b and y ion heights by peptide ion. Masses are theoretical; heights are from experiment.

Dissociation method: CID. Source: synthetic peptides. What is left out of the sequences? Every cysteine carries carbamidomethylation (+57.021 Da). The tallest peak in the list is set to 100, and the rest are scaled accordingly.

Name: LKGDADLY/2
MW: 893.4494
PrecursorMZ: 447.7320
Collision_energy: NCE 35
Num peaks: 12
182.081 48 y1
242.186 5 b2
295.165 9 y2
357.195 8 b7(2+)
410.192 2 y3
414.235 3 b4
481.229 1 y4
485.272 4 b5
600.299 13 b6
653.278 7 y6
713.383 100 b7
781.373 2 y7

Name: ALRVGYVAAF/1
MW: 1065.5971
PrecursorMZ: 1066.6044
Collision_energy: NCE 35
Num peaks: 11
341.230 12 b3
440.298 5 b4
497.319 6 b5
570.292 2 y5
660.383 16 b6
726.382 3 y7
759.451 24 b7
830.488 46 b8
882.483 30 y8
901.525 100 b9
995.567 13 y9

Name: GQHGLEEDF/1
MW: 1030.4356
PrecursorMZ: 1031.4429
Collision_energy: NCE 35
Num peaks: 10
323.146 2 b3
380.168 3 b4
493.252 16 b5
539.198 2 y4
622.294 30 b6
709.304 3 y6
751.337 48 b7
846.363 100 y7
866.364 93 b8
974.421 10 y8

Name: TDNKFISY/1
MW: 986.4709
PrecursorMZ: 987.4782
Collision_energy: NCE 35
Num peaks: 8
331.125 2 b3
459.220 12 b4
529.266 2 y4
606.288 37 b5
657.361 12 y5
719.372 100 b6
771.404 5 y6
806.404 78 b7

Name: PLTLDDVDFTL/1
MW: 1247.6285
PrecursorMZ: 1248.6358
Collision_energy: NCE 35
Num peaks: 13
425.276 5 b4
495.245 3 y4
540.303 38 b5
594.313 3 y5
655.330 29 b6
709.340 2 y6
754.398 29 b7
824.367 6 y7
869.425 100 b8
937.451 4 y8
1016.494 67 b9
1038.499 5 y9
1117.541 52 b10